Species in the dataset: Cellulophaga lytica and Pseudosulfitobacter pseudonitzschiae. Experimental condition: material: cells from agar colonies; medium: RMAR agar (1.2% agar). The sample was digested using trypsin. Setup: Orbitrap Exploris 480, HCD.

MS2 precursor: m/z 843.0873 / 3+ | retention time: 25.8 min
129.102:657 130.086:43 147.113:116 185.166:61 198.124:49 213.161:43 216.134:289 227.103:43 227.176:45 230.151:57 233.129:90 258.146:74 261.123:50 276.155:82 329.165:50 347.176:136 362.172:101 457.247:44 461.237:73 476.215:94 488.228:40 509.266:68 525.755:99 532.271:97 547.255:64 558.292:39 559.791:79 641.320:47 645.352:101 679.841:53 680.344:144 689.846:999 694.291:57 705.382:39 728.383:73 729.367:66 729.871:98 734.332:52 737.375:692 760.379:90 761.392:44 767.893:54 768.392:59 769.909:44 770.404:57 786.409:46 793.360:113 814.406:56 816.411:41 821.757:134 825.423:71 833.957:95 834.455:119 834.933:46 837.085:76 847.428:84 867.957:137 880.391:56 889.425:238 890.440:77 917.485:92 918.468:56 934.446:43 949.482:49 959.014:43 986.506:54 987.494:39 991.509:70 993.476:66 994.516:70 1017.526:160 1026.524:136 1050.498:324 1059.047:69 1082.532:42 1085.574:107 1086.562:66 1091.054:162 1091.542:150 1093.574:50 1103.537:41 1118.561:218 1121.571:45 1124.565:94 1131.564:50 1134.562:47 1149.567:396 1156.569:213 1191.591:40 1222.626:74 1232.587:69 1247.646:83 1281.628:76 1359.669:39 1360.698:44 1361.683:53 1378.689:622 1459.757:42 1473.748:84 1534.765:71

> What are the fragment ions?
y1 +K 147.113
y2 +E 276.155
y4 +NA 461.237
y5 +A 532.271
y6 +I 645.352
y7 +D 760.379
y8 +E 889.425
y9 +K 1017.526
y9 2+ 509.266
y10 +T 1118.561
y10 2+ 559.791
y11 +Y 1281.628
y11 2+ 641.320
y12 +P 1378.689
y12 2+ 689.846
y14 +GV 1534.765
y14 2+ 767.893
y16 2+ +SL 867.957
y17 2+ +V 917.485
y19 2+ +AM(ox) 1026.524
y20 2+ +E 1091.054
y21 2+ +M 1156.569
b2 +SK 216.134
b3 +M 347.176
b4 +E 476.215
b5 +A 547.255
b6 +M(ox) 694.291
b7 +V 793.360
b8 +S 880.391
b9 +L 993.476
b10 +G 1050.498
b10 2+ 525.755
b11 +V 1149.567
y1-H2O 129.102
y1-NH3 130.086
y2-H2O 258.146
y13-H2O 1459.757
y19-CH4SO 2+ 994.516
y20-CH4SO 2+ 1059.047
y21-CH4SO 2+ 1124.565
b2-H2O 198.124
b3-H2O 329.165
b10-CH4SO 986.506
b11-CH4SO 1085.574
b11-H2O 1131.564
b20-NH3 2+ 1082.532
a11 1121.571
prec-CH4SO 3+ 821.757
prec-H2O 3+ 837.085
int TK 230.151
int PY-CO 233.129
int PY 261.123
int PYT 362.172
int PYTKED 734.332
y14 2+ 13C 768.392

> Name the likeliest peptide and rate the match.
SKMEAM(ox)VSLGVPYTKEDIANAEK
Confidence in the match: 0.99

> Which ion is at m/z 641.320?
The ion observed at m/z 641.320 is y11 2+. It represents the last 11 residues (YTKEDIANAEK), charge 2+.

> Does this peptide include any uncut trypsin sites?
Cleavage did not occur after K2 and K15; the total is 2.

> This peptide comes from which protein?
cytochrome-c oxidase (Celly_2050, F0RE97, Cellulophaga lytica), residues 639 to 661.